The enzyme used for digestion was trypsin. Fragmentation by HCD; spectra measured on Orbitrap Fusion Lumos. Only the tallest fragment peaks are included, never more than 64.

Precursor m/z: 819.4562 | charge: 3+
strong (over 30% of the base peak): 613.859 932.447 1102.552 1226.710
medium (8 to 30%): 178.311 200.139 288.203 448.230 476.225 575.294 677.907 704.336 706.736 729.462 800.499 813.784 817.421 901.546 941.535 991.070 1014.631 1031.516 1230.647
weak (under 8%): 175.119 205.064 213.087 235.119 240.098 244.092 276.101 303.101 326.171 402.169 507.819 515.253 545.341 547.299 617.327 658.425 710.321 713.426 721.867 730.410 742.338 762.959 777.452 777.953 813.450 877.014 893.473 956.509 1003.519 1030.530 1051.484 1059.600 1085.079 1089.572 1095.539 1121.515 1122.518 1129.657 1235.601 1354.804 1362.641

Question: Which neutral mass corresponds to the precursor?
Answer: Subtract 1.00728 from the m/z and multiply the result by 3: 2455.347 Da.

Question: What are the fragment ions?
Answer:
m/z 175.119: y1 +R
m/z 288.203: y2 +I
m/z 545.341: y4 +KE
m/z 658.425: y5 +L
m/z 729.462: y6 +A
m/z 800.499: y7 +A
m/z 901.546: y8 +T
m/z 1014.631: y9 +L
m/z 507.819: y9^2+
m/z 1129.657: y10 +D
m/z 1226.710: y11 +P
m/z 613.859: y11^2+
m/z 1354.804: y12 +K
m/z 677.907: y12^2+
m/z 713.426: y13^2+ +A
m/z 762.959: y14^2+ +V
m/z 877.014: y16^2+ +LD
m/z 941.535: y17^2+ +E
m/z 991.070: y18^2+ +V
m/z 1059.600: y19^2+ +H
m/z 706.736: y19^3+
m/z 240.098: b2 +[Gln->pyro-Glu]-QQ
m/z 476.225: b4 +VH
m/z 575.294: b5 +V
m/z 704.336: b6 +E
m/z 817.421: b7 +L
m/z 932.447: b8 +D
m/z 1031.516: b9 +V
m/z 1102.552: b10 +A
m/z 1230.647: b11 +K
m/z 721.867: b13^2+ +PD
m/z 956.509: b18^2+
m/z 1085.079: b20^2+ +KE
m/z 448.230: a4
m/z 547.299: a5
m/z 1003.519: a9
m/z 813.450: precursor-H2O^3+
m/z 813.784: precursor-NH3^3+
m/z 200.139: internal-AK
m/z 213.087: internal-PD
m/z 326.171: internal-PDL

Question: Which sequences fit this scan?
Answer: [Gln->pyro-Glu]-QQVHVELDVAKPDLTAALKEIR [very high]